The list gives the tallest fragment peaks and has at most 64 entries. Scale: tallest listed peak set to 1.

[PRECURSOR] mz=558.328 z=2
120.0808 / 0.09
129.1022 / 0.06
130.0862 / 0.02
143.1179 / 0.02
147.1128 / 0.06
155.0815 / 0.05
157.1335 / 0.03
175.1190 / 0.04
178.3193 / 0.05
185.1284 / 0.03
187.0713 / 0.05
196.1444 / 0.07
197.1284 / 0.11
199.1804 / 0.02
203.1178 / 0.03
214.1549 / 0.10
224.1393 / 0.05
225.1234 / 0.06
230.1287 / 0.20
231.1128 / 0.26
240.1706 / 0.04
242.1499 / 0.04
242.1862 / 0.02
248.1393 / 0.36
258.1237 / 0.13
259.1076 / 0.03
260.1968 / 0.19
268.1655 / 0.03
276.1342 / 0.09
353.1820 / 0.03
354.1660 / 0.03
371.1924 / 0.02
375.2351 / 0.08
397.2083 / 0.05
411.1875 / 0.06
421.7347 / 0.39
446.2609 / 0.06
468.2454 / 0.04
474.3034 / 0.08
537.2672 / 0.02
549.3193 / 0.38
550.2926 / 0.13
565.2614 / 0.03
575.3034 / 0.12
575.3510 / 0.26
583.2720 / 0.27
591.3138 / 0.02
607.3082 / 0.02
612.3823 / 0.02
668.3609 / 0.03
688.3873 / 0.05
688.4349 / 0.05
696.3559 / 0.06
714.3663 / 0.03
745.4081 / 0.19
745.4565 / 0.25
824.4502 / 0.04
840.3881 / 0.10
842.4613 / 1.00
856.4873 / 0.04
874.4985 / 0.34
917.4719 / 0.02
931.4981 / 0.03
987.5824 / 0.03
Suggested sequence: QLEGLTVSLR
Estimated probability: 0.90
Other possibilities: -
Formula: C48H86N14O16
Measured neutral mass: 1114.641 Da
Order taken from the database: S8-L9
Annotation: y1 = 175.12; y3 = 375.24; y4 = 474.30; y5 = 575.35; y6 = 688.43; y7 = 745.46; y8 = 874.50; y9 = 987.58; b2 = 242.15; b3 = 371.19; y8-H2O = 856.49; b2-H2O = 224.14; b2-NH3 = 225.12; b3-H2O = 353.18; b3-NH3 = 354.17; b4-NH3 = 411.19; a2 = 214.15; precursor-H2O++ = 549.32

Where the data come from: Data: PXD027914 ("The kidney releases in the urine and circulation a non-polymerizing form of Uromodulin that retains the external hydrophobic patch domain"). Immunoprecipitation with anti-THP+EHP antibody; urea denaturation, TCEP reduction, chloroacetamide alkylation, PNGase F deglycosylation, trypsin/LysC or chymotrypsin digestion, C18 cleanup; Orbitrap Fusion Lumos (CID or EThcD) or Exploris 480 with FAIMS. The sample: organism: Homo sapiens; method: Orbitrap Fusion Lumos, trypsin digest, EThcD. The digest was prepared with trypsin. Fragmentation used: HCD.